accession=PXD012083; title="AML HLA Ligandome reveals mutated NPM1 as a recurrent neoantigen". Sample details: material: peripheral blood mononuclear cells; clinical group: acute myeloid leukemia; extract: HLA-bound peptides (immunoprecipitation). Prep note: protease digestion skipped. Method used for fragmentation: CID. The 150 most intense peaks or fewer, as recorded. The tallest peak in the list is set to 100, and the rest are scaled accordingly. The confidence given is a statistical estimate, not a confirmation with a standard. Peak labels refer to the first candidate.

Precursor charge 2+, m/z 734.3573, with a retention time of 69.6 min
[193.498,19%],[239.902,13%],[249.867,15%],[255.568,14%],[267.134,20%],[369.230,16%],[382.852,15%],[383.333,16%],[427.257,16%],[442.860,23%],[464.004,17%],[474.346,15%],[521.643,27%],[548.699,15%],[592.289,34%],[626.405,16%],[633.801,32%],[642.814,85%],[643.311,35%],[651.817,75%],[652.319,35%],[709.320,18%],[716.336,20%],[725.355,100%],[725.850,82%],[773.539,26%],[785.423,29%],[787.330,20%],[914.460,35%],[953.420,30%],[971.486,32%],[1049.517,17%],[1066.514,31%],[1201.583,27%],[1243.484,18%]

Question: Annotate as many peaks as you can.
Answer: y2 +TF at 267.134; y8 at 953.420; y9 +L at 1066.514; b8 at 785.423; b9 +E at 914.460; b10 +G at 971.486; b12 +TE at 1201.583; b13(2+) +T at 651.817; b12-18(2+) at 592.289; b13-18(2+) at 642.814; parent-18(2+) at 725.355; b13-18(2+) 13C at 643.311; b13(2+) 13C at 652.319

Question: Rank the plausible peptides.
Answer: ATAGTLNREGTETF (confidence 99%)

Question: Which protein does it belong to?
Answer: Talin-1 (TLN1, Q9Y490), residues 1999 to 2012.

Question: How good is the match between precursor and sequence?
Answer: Theoretical m/z 734.3573; mass error -0.1 ppm.

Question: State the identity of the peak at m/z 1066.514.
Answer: What appears at m/z 1066.514 is y9, namely the last 9 residues (LNREGTETF), charge 1+.

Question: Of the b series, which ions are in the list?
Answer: b8, b9, b10, b12 and b13.